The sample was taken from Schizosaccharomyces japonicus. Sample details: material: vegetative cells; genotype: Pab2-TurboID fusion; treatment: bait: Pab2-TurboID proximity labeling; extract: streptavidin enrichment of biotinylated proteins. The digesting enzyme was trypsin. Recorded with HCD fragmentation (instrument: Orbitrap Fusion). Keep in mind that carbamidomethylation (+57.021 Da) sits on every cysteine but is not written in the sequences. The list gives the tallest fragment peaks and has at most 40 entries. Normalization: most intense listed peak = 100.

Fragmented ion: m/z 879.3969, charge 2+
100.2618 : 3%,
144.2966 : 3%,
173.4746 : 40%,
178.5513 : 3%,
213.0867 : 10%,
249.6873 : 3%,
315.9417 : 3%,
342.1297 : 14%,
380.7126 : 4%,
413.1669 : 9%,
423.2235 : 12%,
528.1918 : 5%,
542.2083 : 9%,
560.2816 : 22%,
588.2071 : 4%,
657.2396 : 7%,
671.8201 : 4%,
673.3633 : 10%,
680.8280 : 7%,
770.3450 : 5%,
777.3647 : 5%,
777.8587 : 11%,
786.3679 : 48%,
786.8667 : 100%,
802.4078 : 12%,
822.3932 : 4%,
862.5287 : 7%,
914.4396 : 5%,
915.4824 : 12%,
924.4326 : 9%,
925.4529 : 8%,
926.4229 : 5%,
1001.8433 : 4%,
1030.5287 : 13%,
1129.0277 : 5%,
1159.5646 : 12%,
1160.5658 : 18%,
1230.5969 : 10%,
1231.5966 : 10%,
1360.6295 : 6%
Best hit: DAPDEAEDLEIHFEK (confidence 99%)
Modified residues: none | Molecular formula: C76H112N18O30 | Precursor mass error: +0.0 ppm | Explained intensity: 47% | Bond coverage: 9 of 14 | Protein: Argininosuccinate synthase (arg12, B6K771) | Order not shown by the fragments: D1-A2, P3-E5, F13-K15
Fragment matches:
- 342.1297: int PDE
- 413.1669: int APDE
- 423.2235: y3
- 528.1918: b5
- 542.2083: int PDEAE
- 560.2816: y4
- 657.2396: int PDEAED
- 671.8201: y11-NH3^2+
- 673.3633: y5
- 777.3647: y13-H2O^2+
- 777.8587: y13-NH3^2+
- 786.3679: y13^2+
- 802.4078: y6
- 915.4824: y7
- 1030.5287: y8
- 1159.5646: y9
- 1230.5969: y10
- 1231.5966: y10 iso1